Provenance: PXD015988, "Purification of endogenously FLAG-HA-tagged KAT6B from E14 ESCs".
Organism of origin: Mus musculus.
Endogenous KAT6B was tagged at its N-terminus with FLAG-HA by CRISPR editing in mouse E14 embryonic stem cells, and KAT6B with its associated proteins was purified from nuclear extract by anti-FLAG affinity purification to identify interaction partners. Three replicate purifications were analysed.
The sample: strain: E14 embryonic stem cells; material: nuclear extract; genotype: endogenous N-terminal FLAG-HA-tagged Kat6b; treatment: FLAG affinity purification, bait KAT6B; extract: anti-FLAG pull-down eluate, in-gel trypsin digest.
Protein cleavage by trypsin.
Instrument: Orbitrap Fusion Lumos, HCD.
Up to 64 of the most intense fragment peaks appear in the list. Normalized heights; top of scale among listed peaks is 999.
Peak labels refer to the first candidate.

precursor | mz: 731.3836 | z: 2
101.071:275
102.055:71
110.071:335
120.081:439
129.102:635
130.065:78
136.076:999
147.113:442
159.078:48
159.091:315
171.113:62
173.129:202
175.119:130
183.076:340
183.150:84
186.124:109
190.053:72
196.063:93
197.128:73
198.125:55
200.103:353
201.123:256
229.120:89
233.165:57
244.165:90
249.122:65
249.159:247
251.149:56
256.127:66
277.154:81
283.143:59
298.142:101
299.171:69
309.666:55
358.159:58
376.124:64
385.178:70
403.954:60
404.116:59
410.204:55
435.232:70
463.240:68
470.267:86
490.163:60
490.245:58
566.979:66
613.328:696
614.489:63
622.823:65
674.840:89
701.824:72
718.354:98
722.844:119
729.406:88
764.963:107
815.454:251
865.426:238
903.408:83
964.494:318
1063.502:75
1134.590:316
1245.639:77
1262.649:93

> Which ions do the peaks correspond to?
- 101.071: immonium Q
- 102.055: immonium E
- 120.081: immonium F
- 129.102: y1-H2O
- 147.113: y1
- 183.076: b2-NH3
- 200.103: b2
- 299.171: QGI internal
- 358.159: LDE internal
- 385.178: b4
- 490.245: y4
- 622.823: y11-H2O++
- 718.354: y6
- 865.426: y7
- 964.494: y8
- 1134.590: y10
- 1262.649: y11

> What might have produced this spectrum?
AQQGIVFLDEVDK (confidence 0.99)

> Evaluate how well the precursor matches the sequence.
Referenced to the computed m/z of 731.3828, the error is +1.1 ppm.

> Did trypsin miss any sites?
Missed sites: 0.